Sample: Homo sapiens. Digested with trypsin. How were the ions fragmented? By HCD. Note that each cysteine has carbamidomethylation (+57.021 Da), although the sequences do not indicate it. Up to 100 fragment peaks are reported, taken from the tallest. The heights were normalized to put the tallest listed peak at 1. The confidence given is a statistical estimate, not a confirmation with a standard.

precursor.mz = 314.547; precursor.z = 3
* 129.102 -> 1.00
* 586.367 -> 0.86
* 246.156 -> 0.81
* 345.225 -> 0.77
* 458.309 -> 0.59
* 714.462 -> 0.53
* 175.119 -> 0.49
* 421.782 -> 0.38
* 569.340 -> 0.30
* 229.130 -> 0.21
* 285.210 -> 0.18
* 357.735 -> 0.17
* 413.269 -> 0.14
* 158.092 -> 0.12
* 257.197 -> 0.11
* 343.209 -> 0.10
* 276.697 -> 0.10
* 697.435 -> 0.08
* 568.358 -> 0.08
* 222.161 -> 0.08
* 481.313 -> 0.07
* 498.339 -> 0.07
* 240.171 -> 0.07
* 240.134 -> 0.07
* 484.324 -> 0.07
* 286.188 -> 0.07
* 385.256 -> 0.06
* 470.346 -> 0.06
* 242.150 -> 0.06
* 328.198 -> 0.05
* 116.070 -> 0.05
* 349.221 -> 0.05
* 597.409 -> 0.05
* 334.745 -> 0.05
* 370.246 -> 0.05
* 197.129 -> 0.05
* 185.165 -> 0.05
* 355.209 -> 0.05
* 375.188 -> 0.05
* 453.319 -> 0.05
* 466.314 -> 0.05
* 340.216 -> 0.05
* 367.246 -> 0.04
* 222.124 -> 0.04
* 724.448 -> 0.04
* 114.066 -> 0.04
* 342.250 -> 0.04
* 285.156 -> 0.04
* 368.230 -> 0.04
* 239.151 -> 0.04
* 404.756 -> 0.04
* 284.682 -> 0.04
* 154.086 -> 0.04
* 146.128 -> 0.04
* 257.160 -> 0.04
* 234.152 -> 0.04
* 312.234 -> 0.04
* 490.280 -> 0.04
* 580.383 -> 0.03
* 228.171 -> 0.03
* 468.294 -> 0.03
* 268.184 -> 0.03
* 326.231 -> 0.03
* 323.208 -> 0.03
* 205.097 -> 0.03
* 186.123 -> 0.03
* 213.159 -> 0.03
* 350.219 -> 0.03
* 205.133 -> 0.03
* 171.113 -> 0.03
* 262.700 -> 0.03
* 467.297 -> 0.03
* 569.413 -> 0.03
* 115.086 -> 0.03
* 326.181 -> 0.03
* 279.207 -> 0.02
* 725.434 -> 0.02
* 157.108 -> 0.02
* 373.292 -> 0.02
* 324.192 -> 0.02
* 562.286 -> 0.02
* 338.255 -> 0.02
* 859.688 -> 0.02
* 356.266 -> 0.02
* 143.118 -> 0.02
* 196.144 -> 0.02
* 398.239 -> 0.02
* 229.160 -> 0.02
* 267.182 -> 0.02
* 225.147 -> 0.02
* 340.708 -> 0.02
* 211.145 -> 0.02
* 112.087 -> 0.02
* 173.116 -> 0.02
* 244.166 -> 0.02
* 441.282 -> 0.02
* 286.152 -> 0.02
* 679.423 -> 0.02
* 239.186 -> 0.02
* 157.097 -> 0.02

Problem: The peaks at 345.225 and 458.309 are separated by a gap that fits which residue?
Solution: The difference is 113.084, which corresponds to leucine or isoleucine (L/I), residue mass 113.084.

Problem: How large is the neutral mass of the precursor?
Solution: (m/z − 1.00728) × 3 = 940.619 Da.

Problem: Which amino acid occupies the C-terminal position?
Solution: R = arginine.

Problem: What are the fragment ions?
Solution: 175.12 = y(1) +R; 246.16 = y(2) +A; 345.23 = y(3) +V; 173.12 = y(3)²⁺; 458.31 = y(4) +L; 586.37 = y(5) +Q; 714.46 = y(6) +K; 357.74 = y(6)²⁺; 421.78 = y(7)²⁺ +K; 228.17 = b(2) +VK; 356.27 = b(3) +K; 484.32 = b(4) +Q; 597.41 = b(5) +L; 157.11 = y(1)-H2O; 158.09 = y(1)-NH3; 229.13 = y(2)-NH3; 328.20 = y(3)-NH3; 441.28 = y(4)-NH3; 569.34 = y(5)-NH3; 697.44 = y(6)-NH3; 349.22 = y(6)-NH3²⁺; 413.27 = y(7)-NH3²⁺; 211.15 = b(2)-NH3; 338.26 = b(3)-H2O; 466.31 = b(4)-H2O; 467.30 = b(4)-NH3; 234.15 = b(4)-NH3²⁺; 580.38 = b(5)-NH3; 569.41 = a(5); 143.12 = int. VA-CO; 171.11 = int. VA; 185.17 = int. LV-CO; 213.16 = int. LV; 242.15 = int. QL; 257.16 = int. KQ; 257.20 = int. KK; 370.25 = int. KQL; 385.26 = int. KKQ; 498.34 = int. KKQL; 112.09 = imm R-NH3

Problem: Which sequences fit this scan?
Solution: VKKQLVAR (confidence 99%)